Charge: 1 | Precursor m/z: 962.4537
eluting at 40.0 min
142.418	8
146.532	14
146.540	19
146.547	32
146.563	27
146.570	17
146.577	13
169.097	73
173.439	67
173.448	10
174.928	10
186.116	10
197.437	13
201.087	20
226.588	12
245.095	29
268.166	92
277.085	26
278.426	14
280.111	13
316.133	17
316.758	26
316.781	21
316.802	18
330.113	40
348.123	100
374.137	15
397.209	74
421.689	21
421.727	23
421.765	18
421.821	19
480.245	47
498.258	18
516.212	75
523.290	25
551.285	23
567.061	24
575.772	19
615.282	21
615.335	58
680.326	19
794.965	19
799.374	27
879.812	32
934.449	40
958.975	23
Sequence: AEM[Oxidation]PAVETV
Match confidence: 0.99
Modified residues: oxidation on M3
Chemical formula: C40H67N9O16S
Precursor error: +3.9 ppm
Explained intensity: 23%
Cleavages seen: 4 of 8
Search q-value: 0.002
Source protein: FHF complex subunit HOOK-interacting protein 1A (FHIP1A, Q05DH4)
Peak labels: b2 at 201.087, b3 at 348.123, b5 at 516.212, b6-CH4SO at 551.285, b6 at 615.282, y6 at 615.335, b7-CH4SO at 680.326

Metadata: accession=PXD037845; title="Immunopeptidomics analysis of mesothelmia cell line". Sample origin: Homo sapiens. Digestion protocol: none (no protease). Spectra were acquired on Orbitrap Fusion.